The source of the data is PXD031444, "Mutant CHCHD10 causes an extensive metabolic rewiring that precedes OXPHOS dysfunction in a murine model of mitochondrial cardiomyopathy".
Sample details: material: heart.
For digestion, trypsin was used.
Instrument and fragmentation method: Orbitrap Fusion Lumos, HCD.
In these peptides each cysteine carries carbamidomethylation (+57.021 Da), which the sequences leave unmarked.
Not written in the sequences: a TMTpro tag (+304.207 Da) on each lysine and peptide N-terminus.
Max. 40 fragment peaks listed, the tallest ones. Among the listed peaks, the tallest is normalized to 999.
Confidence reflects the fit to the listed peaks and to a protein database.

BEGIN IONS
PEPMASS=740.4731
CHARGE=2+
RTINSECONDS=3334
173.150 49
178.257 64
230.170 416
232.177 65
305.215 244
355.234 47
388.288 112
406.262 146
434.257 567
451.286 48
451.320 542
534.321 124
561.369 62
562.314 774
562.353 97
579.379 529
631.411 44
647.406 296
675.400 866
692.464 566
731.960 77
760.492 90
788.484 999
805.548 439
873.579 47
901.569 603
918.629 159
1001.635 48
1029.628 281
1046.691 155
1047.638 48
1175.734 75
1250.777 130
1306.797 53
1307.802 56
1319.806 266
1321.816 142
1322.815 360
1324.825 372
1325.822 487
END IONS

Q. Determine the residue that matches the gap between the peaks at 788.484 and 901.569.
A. Measured gap 113.085 versus residue mass 113.084: a match to leucine or isoleucine (L/I).

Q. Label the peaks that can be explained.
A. 451.320 is y1 +K; 579.379 is y2 +Q; 692.464 is y3 +L; 805.548 is y4 +L; 918.629 is y5 +I; 1046.691 is y6 +Q; 434.257 is b1 +E; 562.314 is b2 +Q; 675.400 is b3 +I; 788.484 is b4 +L; 901.569 is b5 +L; 1029.628 is b6 +Q; 561.369 is y2-H2O; 562.353 is y2-NH3; 406.262 is a1; 534.321 is a2; 647.406 is a3; 760.492 is a4; 873.579 is a5; 1001.635 is a6; 731.960 is prec-NH3²⁺; 355.234 is internal QIL; 305.215 is intact tag

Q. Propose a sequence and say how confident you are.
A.
1. EQILLQK (0.99)

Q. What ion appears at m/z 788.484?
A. The signal at m/z 788.484 is annotated b4: the first 4 residues (EQIL), charge 1+.

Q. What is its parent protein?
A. Alpha-actinin-2 (Actn2, Q9JI91), residues 421 to 427.

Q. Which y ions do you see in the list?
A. y1, y2, y3, y4, y5 and y6.